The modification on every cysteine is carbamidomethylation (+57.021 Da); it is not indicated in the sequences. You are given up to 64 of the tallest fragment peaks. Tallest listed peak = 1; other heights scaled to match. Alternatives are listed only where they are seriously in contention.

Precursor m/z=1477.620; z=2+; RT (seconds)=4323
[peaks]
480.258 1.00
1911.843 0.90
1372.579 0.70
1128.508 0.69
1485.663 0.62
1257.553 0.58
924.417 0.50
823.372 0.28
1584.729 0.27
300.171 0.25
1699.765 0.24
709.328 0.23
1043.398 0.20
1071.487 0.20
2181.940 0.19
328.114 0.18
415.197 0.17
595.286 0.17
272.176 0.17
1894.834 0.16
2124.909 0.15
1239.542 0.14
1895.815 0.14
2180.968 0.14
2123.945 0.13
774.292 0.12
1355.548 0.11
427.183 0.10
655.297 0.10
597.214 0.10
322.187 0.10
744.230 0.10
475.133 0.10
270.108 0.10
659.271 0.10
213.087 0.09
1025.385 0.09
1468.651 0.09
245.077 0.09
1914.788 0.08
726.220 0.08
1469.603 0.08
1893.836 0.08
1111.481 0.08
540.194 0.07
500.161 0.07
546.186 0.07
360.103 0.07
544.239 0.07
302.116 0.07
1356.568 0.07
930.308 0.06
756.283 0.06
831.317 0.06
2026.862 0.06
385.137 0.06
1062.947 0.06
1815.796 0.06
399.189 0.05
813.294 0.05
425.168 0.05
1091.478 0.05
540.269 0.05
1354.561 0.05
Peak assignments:
| m/z | ion |
|---|---|
| 322.187 | y2+ +FR |
| 480.258 | y4+ +GT |
| 595.286 | y5+ +D |
| 709.328 | y6+ +N |
| 823.372 | y7+ +N |
| 924.417 | y8+ +T |
| 1071.487 | y9+ +F |
| 1128.508 | y10+ +G |
| 1257.553 | y11+ +E |
| 1372.579 | y12+ +D |
| 1485.663 | y13+ +L |
| 1584.729 | y14+ +V |
| 1699.765 | y15+ +D |
| 1911.843 | y17+ +PD |
| 2026.862 | y18+ +D |
| 300.171 | b2+ +LW |
| 415.197 | b3+ +D |
| 544.239 | b4+ +E |
| 659.271 | b5+ +D |
| 774.292 | b6+ +D |
| 831.317 | b7+ +G |
| 1043.398 | b9+ +PD |
| 1111.481 | y10-NH3+ |
| 1239.542 | y11-H2O+ |
| 1354.561 | y12-H2O+ |
| 1355.548 | y12-NH3+ |
| 1468.651 | y13-NH3+ |
| 1893.836 | y17-H2O+ |
| 756.283 | b6-H2O+ |
| 1025.385 | b9-H2O+ |
| 272.176 | a2+ |
| 213.087 | internal PD |
| 245.077 | internal DE |
| 270.108 | internal DGP |
| 302.116 | internal WD |
| 328.114 | internal DPD |
| 360.103 | internal DED |
| 385.137 | internal DDGP |
| 425.168 | internal PDPD |
| 427.183 | internal PDDV |
| 475.133 | internal DEDD |
| 540.194 | internal PDPDD |
| 540.269 | internal PDDVL |
| 546.186 | internal WDED |
| 655.297 | internal PDDVLD |
| 1894.834 | y17-H2O+ 13C |
Assignment: LWDEDDGPDPDDVLDEGFTNNDGTFR
How sure: very high, 99%
Bond coverage: 21 of 25
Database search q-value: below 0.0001
Observed mass: 2953.225 Da

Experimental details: Enzyme used for proteolysis: trypsin. Fragmentation mode: HCD.